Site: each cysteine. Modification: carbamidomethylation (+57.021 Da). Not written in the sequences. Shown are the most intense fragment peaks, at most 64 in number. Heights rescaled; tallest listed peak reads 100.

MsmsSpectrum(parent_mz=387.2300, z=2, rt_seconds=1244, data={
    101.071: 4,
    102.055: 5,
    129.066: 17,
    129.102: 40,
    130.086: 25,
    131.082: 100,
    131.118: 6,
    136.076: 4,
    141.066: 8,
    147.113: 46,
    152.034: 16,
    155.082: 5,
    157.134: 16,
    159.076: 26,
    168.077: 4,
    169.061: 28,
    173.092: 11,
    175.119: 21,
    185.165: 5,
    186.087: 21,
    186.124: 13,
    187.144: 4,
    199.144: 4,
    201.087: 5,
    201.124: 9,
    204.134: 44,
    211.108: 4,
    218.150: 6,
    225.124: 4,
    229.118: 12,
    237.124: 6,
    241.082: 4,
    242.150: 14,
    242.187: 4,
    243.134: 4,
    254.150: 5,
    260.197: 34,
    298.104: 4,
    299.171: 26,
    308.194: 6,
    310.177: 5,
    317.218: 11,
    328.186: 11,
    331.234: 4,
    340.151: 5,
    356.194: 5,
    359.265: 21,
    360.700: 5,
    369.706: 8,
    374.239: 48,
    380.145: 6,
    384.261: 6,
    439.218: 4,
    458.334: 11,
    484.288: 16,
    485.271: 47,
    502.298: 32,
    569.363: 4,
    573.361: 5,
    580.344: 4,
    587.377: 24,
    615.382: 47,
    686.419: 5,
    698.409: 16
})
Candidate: SAIQGIGK
Confidence: 99%
PTMs: none
Theoretical neutral mass: 772.4443 Da
Mass error: +1.5 ppm
Share of listed intensity explained: 59%
Bonds covered: 7 of 7
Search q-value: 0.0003
Observed mass: 772.445 Da
Ions assigned:
- a2, 131.08
- y4, 374.24
- y5-NH3, 485.27
- y6, 615.38
- y1, 147.11
- y2, 204.13
- y1-H2O, 129.10
- y5, 502.30
- b2, 159.08
- int. IQG, 299.17
- y1-NH3, 130.09
- int. QG, 186.09
- int. IQ, 242.15
- y2-H2O, 186.12
- y3, 317.22
- b2-H2O, 141.07
- y6++, 308.19
- b3-H2O, 254.15
- y7, 686.42
- int. QGIG, 356.19
- imm. Q, 101.07

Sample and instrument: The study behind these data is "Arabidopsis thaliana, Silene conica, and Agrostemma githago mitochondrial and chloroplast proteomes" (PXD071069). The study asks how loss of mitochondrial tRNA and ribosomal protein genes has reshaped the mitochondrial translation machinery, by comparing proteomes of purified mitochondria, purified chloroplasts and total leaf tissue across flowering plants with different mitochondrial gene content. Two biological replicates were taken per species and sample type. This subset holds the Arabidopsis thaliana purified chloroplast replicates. Sample conditions: organism: Arabidopsis thaliana; strain: Col-0; material: purified chloroplasts from rosette leaves; time: about 9 weeks after sowing; medium: potting mix, short day (10 h light); extract: PreOmics iST lysis, S-trap tryptic digest. The sample was digested using trypsin. The fragmentation method was HCD, and the measurements were made on Q Exactive HF.